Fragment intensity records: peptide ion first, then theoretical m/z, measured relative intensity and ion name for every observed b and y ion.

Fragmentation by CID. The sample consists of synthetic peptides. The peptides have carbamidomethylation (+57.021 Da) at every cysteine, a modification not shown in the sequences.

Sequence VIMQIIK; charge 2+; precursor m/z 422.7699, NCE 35
* 147.113|3 = y1
* 213.160|25 = b2
* 251.173|1 = y4++
* 260.197|3 = y2
* 316.694|1 = y5++
* 344.200|1 = b3
* 373.236|2 = y6++
* 373.281|2 = y3
* 472.259|1 = b4
* 501.340|4 = y4
* 585.343|3 = b5
* 632.380|100 = y5
* 698.427|7 = b6
* 745.464|5 = y6

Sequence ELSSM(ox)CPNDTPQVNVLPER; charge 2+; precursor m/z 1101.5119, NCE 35
* 330.166|1 = b3
* 401.214|60 = y3
* 417.198|1 = b4
* 514.298|38 = y4
* 526.298|1 = y9++
* 564.233|2 = b5
* 613.367|7 = y5
* 634.336|1 = y11++
* 691.357|1 = y12++
* 724.264|5 = b6
* 727.410|51 = y6
* 739.884|1 = y13++
* 819.899|7 = y14++
* 821.317|1 = b7
* 826.478|11 = y7
* 893.417|3 = y15++
* 935.360|2 = b8
* 936.933|6 = y16++
* 954.537|4 = y8
* 980.449|14 = y17++
* 1050.387|13 = b9
* 1051.589|100 = y9
* 1151.434|15 = b10
* 1152.637|39 = y10
* 1248.487|1 = b11
* 1267.664|8 = y11
* 1376.546|2 = b12
* 1381.707|2 = y12
* 1475.614|11 = b13
* 1478.760|34 = y13
* 1589.657|3 = b14
* 1638.790|10 = y14
* 1688.725|14 = b15
* 1785.826|11 = y15
* 1801.810|28 = b16
* 1872.858|1 = y16
* 1898.862|1 = b17
* 1959.890|1 = y17

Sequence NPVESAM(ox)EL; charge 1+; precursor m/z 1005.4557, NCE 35
* 311.171|3 = b3
* 408.180|6 = y3
* 440.214|22 = b4
* 479.217|2 = y4
* 527.246|9 = b5
* 566.249|11 = y5
* 598.283|16 = b6
* 695.292|25 = y6
* 745.319|36 = b7
* 794.360|10 = y7
* 874.361|100 = b8
* 891.413|36 = y8

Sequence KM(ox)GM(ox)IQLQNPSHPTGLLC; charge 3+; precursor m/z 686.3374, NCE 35
* 276.138|1 = b2
* 292.133|14 = y2
* 297.143|1 = b5++
* 333.159|1 = b3
* 361.172|2 = b6++
* 399.202|2 = y7++
* 405.217|2 = y3
* 417.714|6 = b7++
* 462.238|12 = y4
* 480.194|2 = b4
* 481.744|4 = b8++
* 491.245|10 = y9++
* 538.765|19 = b9++
* 563.286|3 = y5
* 587.291|5 = b10++
* 593.279|4 = b5
* 612.296|7 = y11++
* 630.807|11 = b11++
* 660.339|18 = y6
* 699.337|6 = b12++
* 721.337|7 = b6
* 789.409|4 = y14++
* 797.397|3 = y7
* 798.387|10 = b14++
* 826.898|4 = b15++
* 834.421|8 = b7
* 883.440|100 = b16++
* 884.429|72 = y8
* 891.437|4 = y16++
* 962.480|5 = b8
* 981.482|16 = y9
* 1076.523|4 = b9
* 1095.525|9 = y10
* 1173.575|1 = b10
* 1223.584|1 = y11
* 1260.608|1 = b11
* 1336.668|1 = y12
* 1397.666|1 = b12
* 1464.726|1 = y13

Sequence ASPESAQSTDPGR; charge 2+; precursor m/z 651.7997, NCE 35
* 232.140|1 = y2
* 256.129|1 = b3
* 329.193|22 = y3
* 380.683|1 = y7++
* 385.172|1 = b4
* 416.201|1 = y8++
* 444.220|7 = y4
* 472.204|1 = b5
* 524.239|2 = y10++
* 543.241|4 = b6
* 545.268|4 = y5
* 572.765|100 = y11++
* 616.281|7 = y12++
* 632.300|10 = y6
* 671.299|4 = b7
* 758.332|3 = b8
* 760.358|6 = y7
* 831.396|3 = y8
* 859.379|4 = b9
* 918.428|5 = y9
* 974.406|15 = b10
* 1047.470|1 = y10
* 1071.459|1 = b11
* 1128.480|1 = b12
* 1144.523|1 = y11

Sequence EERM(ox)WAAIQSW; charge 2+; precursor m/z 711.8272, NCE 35
* 205.097|7 = y1
* 259.092|1 = b2
* 292.129|37 = y2
* 415.194|2 = b3
* 420.188|47 = y3
* 445.695|3 = b7++
* 502.237|9 = b8++
* 533.272|30 = y4
* 562.229|7 = b4
* 566.266|19 = b9++
* 582.785|3 = y9++
* 604.309|27 = y5
* 609.782|71 = b10++
* 647.306|3 = y10++
* 675.346|12 = y6
* 748.308|13 = b5
* 819.345|35 = b6
* 861.425|6 = y7
* 890.383|49 = b7
* 1003.467|100 = b8
* 1008.461|3 = y8
* 1131.525|60 = b9
* 1164.562|2 = y9
* 1218.557|6 = b10
* 1293.604|1 = y10